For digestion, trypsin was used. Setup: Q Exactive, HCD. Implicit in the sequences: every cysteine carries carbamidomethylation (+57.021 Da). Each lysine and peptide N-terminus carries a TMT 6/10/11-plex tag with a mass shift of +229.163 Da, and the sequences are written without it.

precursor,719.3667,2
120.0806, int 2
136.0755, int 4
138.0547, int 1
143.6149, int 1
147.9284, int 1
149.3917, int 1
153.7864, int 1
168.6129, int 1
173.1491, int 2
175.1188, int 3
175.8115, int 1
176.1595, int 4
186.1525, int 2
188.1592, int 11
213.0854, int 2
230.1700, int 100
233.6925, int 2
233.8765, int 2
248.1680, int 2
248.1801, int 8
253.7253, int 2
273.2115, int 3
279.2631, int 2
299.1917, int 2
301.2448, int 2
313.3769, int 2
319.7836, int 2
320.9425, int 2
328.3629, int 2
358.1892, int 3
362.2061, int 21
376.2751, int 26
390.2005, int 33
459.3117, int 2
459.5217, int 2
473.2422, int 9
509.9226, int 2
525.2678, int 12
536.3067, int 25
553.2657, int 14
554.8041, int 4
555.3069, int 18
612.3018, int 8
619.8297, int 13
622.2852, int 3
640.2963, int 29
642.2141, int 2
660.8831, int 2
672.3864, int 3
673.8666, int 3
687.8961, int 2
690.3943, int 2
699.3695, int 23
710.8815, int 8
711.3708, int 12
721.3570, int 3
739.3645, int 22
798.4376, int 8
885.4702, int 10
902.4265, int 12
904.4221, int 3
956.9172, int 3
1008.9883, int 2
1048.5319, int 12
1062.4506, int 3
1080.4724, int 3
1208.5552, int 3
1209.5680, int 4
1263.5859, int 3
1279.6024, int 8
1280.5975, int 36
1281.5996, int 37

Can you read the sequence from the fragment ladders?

Precursor m/z 719.3667 at 2+ works out to 1436.719 Da neutral mass.

y ladder from the C-terminus, baseline water + proton = 19.018:
y1 376.2751: +357.2573 = K(+229.16)
y2 536.3067: +160.0316 = C(+57.02)
y3 699.3695: +163.0628 = Y
y4 798.4376: +99.0681 = V
y5 885.4702: +87.0326 = S
y6 1048.5319: +163.0617 = Y
Step from the final y ion to the whole peptide (MH+): 389.19 = C(+57.02) with the terminal +229.16

Take a proton (1.007) as the start and read the b series from the N-terminus:
b1 390.2005: +389.1932 = C(+57.02) with the terminal +229.16
b2 553.2657: +163.0652 = Y
b3 640.2963: +87.0306 = S
b4 739.3645: +99.0682 = V
b5 902.4265: +163.0620 = Y
b6 1062.4506: +160.0241 = C(+57.02)
End of the b ladder to MH+ - H2O: 357.26 = K(+229.16)

CYSVYCK matches; calculated mass 1436.720 Da.

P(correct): 0.99
Explained peaks: 136.0755 is Y immonium, 230.1700 is tag ion, 362.2061 is a1, 376.2751 is y1, 390.2005 is b1, 525.2678 is a2, 536.3067 is y2, 553.2657 is b2, 612.3018 is a3, 622.2852 is b3-H2O, 640.2963 is b3, 699.3695 is y3, 711.3708 is a4, 721.3570 is b4-H2O, 739.3645 is b4, 798.4376 is y4, 885.4702 is y5, 902.4265 is b5, 1048.5319 is y6, 1062.4506 is b6